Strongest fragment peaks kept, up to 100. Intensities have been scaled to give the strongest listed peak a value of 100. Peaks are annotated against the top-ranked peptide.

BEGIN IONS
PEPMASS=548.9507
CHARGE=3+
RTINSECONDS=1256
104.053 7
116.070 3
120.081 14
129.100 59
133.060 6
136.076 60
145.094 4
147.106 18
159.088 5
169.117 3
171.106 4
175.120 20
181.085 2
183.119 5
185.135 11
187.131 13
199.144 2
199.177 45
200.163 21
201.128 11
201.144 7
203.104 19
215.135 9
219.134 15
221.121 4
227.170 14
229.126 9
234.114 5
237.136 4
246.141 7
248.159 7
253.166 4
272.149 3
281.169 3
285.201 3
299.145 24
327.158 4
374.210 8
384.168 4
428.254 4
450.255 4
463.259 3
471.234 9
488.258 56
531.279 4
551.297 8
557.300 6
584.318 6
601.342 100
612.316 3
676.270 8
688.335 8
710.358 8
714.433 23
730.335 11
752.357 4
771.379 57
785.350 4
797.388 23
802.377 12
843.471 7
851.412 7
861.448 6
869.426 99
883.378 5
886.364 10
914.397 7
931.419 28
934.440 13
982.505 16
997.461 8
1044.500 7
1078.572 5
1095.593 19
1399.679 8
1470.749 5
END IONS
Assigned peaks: 104.053 (imm M), 175.120 (y1+), 229.126 (y2-NH3+), 374.210 (y3+), 428.254 (b4+), 471.234 (y4-NH3+), 488.258 (y4+), 557.300 (b5+), 584.318 (y5-NH3+), 601.342 (y5+), 688.335 (b6+), 714.433 (y6+), 785.350 (b7-NH3+), 802.377 (b7+), 843.471 (y7+), 914.397 (b8-NH3+), 931.419 (b8+), 1044.500 (b9+), 1399.679 (b12+), 1470.749 (b13+)
Rank 1: AKVEEMNEIINQAR (confidence 0.99)
Elemental formula: C68H117N21O24S | Calculated mass: 1643.8301 Da | Bonds covered: 10 of 13 | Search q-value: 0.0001 | Observed mass: 1643.830 Da | Order not shown by the fragments: A1-E4

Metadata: Digestion: trypsin.